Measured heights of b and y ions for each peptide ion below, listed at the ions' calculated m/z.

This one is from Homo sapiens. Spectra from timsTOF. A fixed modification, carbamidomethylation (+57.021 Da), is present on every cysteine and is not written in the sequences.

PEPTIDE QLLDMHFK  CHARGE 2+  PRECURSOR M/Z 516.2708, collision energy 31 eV
242.150 22 b2
294.181 72 y2
355.234 47 b3
431.240 26 y3
562.281 46 y4
677.308 100 y5
738.360 8 b6
790.392 92 y6
885.429 11 b7
903.476 24 y7

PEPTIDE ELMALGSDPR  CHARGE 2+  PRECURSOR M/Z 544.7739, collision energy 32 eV
272.172 66 y2
374.174 30 b3
445.212 35 b4
531.252 55 y5
615.317 16 b6
644.336 59 y6
702.349 38 b7
715.373 100 y7
846.414 94 y8
959.498 16 y9

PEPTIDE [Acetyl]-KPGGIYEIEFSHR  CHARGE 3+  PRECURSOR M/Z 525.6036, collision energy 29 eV
338.164 26 y5^2
459.227 29 y7^2
515.266 23 b9^2
597.301 39 y9^2
654.323 100 y11^2
700.846 42 b12^2
702.849 46 y12^2
787.398 19 b7
917.448 16 y7
1029.525 24 b9

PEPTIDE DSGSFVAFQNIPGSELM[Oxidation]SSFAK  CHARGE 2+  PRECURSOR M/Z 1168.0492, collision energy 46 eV
494.188 51 b5
539.282 69 y5
593.257 100 b6
664.294 51 b7
799.402 55 y7
811.362 38 b8
939.421 24 b9
1053.464 78 b10
1166.548 26 b11
1169.551 83 y11
1396.678 24 y13
1524.736 50 y14
1671.805 21 y15

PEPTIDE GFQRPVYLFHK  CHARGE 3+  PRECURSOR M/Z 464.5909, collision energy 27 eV
284.172 61 y2
293.658 53 b5^2
431.240 45 y3
489.257 61 b4
530.309 65 y8^2
544.324 30 y4
586.310 29 b5
594.338 100 y9^2
685.378 25 b6
707.388 43 y5
848.441 18 b7
903.509 36 y7
1059.610 26 y8